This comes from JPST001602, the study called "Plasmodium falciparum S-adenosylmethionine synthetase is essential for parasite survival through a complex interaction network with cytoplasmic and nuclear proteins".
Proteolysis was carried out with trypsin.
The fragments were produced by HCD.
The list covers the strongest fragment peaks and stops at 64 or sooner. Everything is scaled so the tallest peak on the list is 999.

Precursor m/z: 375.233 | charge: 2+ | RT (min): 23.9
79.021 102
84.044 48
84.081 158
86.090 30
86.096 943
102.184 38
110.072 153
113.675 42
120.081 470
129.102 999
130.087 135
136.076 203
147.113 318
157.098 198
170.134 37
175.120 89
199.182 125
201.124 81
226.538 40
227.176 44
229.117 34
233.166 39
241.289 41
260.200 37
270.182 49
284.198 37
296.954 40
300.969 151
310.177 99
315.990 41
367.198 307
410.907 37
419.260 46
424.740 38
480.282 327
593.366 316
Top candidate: GVILGYK, probability 99%
PTMs: none
Calculated monoisotopic mass: 748.4483 Da
Share of listed intensity explained: 72%
Backbone bonds with an ion: 5 of 6
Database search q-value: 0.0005
Stretches of unproven order: G1-V2
What each peak is:
y1 147.11
y2 310.18
y3 367.20
y4 480.28
y5 593.37
b2 157.10
b3 270.18
y1-NH3 130.09
a2 129.10
IL-CO internal 199.18
IL internal 227.18
ILG internal 284.20
K-NH3 immonium 84.08
L/I immonium 86.10
Y immonium 136.08